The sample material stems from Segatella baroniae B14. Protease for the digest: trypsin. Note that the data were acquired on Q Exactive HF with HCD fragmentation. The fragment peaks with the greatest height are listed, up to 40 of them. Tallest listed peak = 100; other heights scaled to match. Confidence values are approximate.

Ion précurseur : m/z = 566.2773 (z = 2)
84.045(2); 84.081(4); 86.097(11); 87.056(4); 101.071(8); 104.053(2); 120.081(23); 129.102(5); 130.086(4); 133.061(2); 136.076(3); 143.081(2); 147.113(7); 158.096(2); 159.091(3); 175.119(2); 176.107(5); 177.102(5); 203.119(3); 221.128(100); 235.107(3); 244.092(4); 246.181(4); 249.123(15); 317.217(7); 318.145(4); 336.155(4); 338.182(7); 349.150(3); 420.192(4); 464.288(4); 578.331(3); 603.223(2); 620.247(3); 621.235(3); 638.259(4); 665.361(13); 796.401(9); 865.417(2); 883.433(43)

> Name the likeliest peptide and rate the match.
1. TFSMSNFAVK: very high

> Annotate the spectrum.
mz,ion
84.081,imm(K-NH3)
87.056,imm(N)
104.053,imm(M)
120.081,imm(F)
129.102,y1-H2O
130.086,y1-NH3
147.113,y1
221.128,a2
235.107,int(FS)
246.181,y2
249.123,b2
317.217,y3
318.145,b3-H2O
336.155,b3
349.150,int(SNF)
464.288,y4
578.331,y5
665.361,y6
796.401,y7
865.417,y8-H2O
883.433,y8

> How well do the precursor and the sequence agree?
The calculated m/z comes out at 566.2788, for an error of -2.6 ppm.

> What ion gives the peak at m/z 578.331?
The peak at m/z 578.331 is assigned to y5, which represents the last 5 residues (NFAVK), charge 1+.